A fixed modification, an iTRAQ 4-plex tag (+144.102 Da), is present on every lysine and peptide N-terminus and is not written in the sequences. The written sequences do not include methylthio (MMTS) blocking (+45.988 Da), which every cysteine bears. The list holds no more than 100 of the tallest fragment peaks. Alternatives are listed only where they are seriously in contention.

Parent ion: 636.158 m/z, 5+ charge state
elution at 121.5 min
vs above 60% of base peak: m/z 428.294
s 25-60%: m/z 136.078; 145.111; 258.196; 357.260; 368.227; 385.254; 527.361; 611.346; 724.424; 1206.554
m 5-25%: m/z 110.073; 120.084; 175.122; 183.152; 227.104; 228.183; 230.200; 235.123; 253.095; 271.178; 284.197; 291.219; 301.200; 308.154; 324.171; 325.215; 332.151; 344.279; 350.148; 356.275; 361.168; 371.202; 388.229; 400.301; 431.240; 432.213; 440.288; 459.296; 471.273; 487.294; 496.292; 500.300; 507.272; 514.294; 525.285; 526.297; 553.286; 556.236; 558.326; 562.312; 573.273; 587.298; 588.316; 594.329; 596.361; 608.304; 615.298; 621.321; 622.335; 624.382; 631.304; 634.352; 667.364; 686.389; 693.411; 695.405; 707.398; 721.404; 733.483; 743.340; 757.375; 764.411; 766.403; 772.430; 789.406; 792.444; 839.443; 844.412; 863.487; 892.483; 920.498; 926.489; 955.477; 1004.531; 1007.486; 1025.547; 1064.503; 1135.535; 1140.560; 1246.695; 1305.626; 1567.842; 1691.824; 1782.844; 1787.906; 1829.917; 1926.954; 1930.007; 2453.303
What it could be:
#1 IVAVPHDKVAAGYSAIRDVSDLPEPLR 99%
PTMs: only the fixed ones
Intensity explained: 50%
Bonds covered: 15 of 26
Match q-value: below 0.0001
Source protein: Inorganic pyrophosphatase (ppa, B7J515)
Species: Acidithiobacillus ferrooxidans
Observed mass: 3175.754 Da
Order not fixed by the main ion series: P5-V9, G12-Y13, S14-R17, P25-R27
Assigned peaks: 385.254 -> y3, 514.294 -> y4, 611.346 -> y5, 724.424 -> y6, 839.443 -> y7, 926.489 -> y8, 1025.547 -> y9, 1140.560 -> y10, 1567.842 -> y14, 1787.906 -> y16, 1930.007 -> y18, 258.196 -> b1, 357.260 -> b2, 428.294 -> b3, 527.361 -> b4, 624.382 -> b9 2+, 2453.303 -> b21, 271.178 -> y2-NH3, 368.227 -> y3-NH3, 496.292 -> y4-H2O, 594.329 -> y5-NH3, 707.398 -> y6-NH3, 230.200 -> a1, 400.301 -> a3, 371.202 -> internal-RDV, 388.229 -> internal-DK, 487.294 -> internal-DKV, 525.285 -> internal-HDK, 622.335 -> internal-PHDK, 721.404 -> internal-PHDKV, 792.444 -> internal-PHDKVA, 110.073 -> immonium H, 136.078 -> immonium Y

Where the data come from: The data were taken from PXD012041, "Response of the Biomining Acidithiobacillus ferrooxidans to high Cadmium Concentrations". The sample comes from Acidithiobacillus ferrooxidans ATCC 53993. The sample: strain: ATCC 53993; material: cells; itraq mix: control (114), adapted to 100 mM CdSO4 (115), 60 min shock in 75 mM CdSO4 (116). Digestion: trypsin. MS/MS acquired on TripleTOF 5600.